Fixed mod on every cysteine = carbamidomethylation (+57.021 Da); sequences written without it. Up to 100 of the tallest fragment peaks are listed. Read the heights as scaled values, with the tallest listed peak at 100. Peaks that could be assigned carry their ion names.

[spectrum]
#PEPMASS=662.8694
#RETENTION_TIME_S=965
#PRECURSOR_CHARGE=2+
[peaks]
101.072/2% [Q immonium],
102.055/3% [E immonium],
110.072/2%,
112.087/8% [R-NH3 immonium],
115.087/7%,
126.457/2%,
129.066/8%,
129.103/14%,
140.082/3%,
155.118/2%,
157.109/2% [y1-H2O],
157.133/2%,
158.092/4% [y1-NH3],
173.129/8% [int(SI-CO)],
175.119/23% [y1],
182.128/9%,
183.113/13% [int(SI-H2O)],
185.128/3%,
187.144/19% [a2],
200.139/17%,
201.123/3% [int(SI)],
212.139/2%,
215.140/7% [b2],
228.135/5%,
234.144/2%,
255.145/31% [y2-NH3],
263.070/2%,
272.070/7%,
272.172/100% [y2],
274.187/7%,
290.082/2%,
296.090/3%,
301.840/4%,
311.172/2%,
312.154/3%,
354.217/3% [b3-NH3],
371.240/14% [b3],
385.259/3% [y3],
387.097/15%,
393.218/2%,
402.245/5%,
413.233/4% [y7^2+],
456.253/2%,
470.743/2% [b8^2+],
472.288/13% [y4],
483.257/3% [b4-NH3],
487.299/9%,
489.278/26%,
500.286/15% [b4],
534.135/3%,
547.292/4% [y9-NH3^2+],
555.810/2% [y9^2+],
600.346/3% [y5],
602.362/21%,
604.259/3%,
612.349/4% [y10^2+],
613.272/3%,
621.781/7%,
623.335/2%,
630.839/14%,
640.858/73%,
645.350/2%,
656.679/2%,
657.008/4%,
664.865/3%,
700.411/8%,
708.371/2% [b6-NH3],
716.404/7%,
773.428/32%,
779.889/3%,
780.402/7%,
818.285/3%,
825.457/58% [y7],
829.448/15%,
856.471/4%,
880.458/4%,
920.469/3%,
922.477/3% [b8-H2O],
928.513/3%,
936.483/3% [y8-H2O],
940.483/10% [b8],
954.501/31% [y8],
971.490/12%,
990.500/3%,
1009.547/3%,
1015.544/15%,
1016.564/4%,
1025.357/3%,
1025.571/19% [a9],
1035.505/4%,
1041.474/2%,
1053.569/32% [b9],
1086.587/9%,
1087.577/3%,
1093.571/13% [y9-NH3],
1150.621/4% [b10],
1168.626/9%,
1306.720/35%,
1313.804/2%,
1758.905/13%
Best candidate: TLREPQQSIPR
P(correct): 99%
Other candidates: none close
Elemental formula: C56H97N19O18 | Intensity explained: 48% | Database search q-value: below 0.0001 | Protein: GP-PDE domain-containing protein (SMACR_06553, A0A8S8ZZJ5) | Position in protein: 120-130 | Species: Sordaria macrospora | Neutral mass: 1323.724 Da
Probably co-isolated: ECDM[Oxidation]GNLSQVR/2 at m/z 662.78, with y2 274.187, b2 290.082, y3 402.245, y4 489.278, y5 602.362, y6 716.404, y7 773.428

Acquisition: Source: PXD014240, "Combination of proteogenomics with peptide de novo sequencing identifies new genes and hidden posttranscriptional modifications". The sample was obtained from Sordaria macrospora. Experimental condition: strain: R19027 (wild type); genotype: wild type; genome: PRJNA391581; material: mycelium; time: 7 days; medium: BMM liquid medium; method: trypsin digestion, pH 8. Protein cleavage by trypsin.